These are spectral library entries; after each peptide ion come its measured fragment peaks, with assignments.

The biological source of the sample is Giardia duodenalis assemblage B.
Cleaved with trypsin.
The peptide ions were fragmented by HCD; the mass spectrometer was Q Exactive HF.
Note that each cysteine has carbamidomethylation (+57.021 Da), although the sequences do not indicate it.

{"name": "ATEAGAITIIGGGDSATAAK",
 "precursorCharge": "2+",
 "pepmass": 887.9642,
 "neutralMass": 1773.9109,
 "ions": [[129.102, 13, "y1-18"], [147.112, 13, "y1"], [173.092, 8, "b2"], [218.150, 20, "y2"], [283.139, 9], [284.123, 18, "b3-18"], [302.134, 13, "b3"], [311.135, 10], [376.186, 41], [381.212, 33], [390.235, 13, "y4"], [396.223, 8], [412.182, 18, "b5-18"], [430.193, 10, "b5"], [479.232, 8], [483.220, 39, "b6-18"], [501.229, 31, "b6"], [507.228, 11], [512.255, 14], [525.266, 12], [548.306, 17, "y6"], [569.293, 10], [584.266, 11], [596.304, 20, "b7-18"], [614.314, 15, "b7"], [625.345, 21], [626.320, 12], [670.283, 11], [679.340, 8], [697.351, 32, "b8-18"], [715.360, 9, "b8"], [720.353, 9, "y8"], [777.372, 29, "y9"], [810.435, 17, "b9-18"], [834.394, 100, "y10"], [947.479, 91, "y11"], [1060.562, 35, "y12"], [1161.610, 92, "y13"], [1274.692, 32, "y14"], [1402.749, 17, "y16"]]}
Confidence: 99%

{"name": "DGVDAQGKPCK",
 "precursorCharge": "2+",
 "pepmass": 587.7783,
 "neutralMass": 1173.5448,
 "ions": [[84.081, 46, "Imm-K-17"], [101.071, 14, "Imm-Q"], [110.072, 64], [129.102, 100, "y1-18"], [130.087, 14, "y1-17"], [133.043, 12, "Imm-C(cam)"], [136.076, 27], [147.113, 33, "y1"], [173.056, 23, "b2"], [175.119, 24], [186.124, 9, "internal-GK"], [187.071, 10, "internal-DA"], [209.104, 11], [216.528, 14], [223.108, 18], [226.119, 16], [244.130, 21, "a3"], [244.166, 25], [248.161, 11], [258.091, 12, "internal-PC"], [272.124, 30, "b3"], [307.145, 13, "y2"], [370.153, 14], [387.150, 22, "b4"], [388.160, 20], [394.707, 11, "y7^2+"], [404.197, 90, "y3"], [452.223, 21, "y8^2+"], [462.731, 49], [473.272, 10], [530.264, 16, "y10^2+"], [534.833, 12], [579.274, 10, "precursor-17^2+"], [700.352, 12, "y6-17"], [702.288, 10], [716.356, 10], [717.373, 15, "y6"], [787.397, 24], [788.407, 31, "y7"], [903.437, 43, "y8"]]}
Confidence: 99%

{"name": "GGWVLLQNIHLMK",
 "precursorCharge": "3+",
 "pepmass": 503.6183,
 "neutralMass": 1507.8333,
 "ions": [[110.072, 8, "Imm-H"], [120.081, 17], [129.102, 20, "y1-18"], [130.086, 11, "y1-17"], [133.086, 7], [136.076, 14], [147.113, 20, "y1"], [149.045, 13], [159.092, 100, "Imm-W"], [167.055, 26], [170.060, 9], [175.119, 8], [185.164, 19, "internal-VL-28"], [187.087, 26], [199.181, 28, "internal-LL-28"], [213.159, 17, "internal-VL"], [227.175, 9, "internal-LL"], [239.096, 7], [242.150, 8, "internal-LQ"], [244.108, 7, "internal-GW"], [251.151, 8, "internal-IH"], [258.160, 9, "internal-WV-28"], [278.153, 9, "y2"], [286.153, 7, "internal-WV"], [299.061, 63], [301.129, 32, "b3"], [302.313, 11], [302.357, 9], [344.974, 12], [359.028, 10], [400.198, 8, "b4"], [415.036, 22], [433.732, 10, "y7-17^2+"], [498.786, 10, "y8^2+"], [528.297, 12, "y4"], [555.327, 9, "y9^2+"], [755.420, 19, "y6"], [866.454, 14, "y7-17"], [883.478, 18, "y7"], [996.567, 13, "y8"]]}
Confidence: 99%

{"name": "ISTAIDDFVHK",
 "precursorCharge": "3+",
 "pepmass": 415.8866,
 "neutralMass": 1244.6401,
 "ions": [[87.056, 18], [104.053, 47], [110.071, 36, "Imm-H"], [116.017, 12], [120.081, 100, "Imm-F"], [129.102, 42, "y1-18"], [133.061, 58], [136.076, 19], [143.082, 14], [145.097, 16], [147.113, 17, "y1"], [157.134, 17], [159.076, 14], [159.092, 14], [161.092, 11], [171.077, 17], [173.092, 13], [173.128, 73, "a2"], [175.119, 36], [187.108, 26], [187.144, 15], [199.181, 15], [201.124, 19, "b2"], [211.144, 15], [216.214, 38], [235.108, 23], [242.113, 21], [251.167, 18], [258.090, 25], [266.161, 12, "y2-18"], [284.172, 21, "y2"], [302.342, 15], [310.213, 15], [389.130, 14], [391.195, 18], [506.222, 13], [530.325, 20], [567.297, 20], [760.363, 26, "y6"], [873.441, 16, "y7"]]}
Confidence: 99%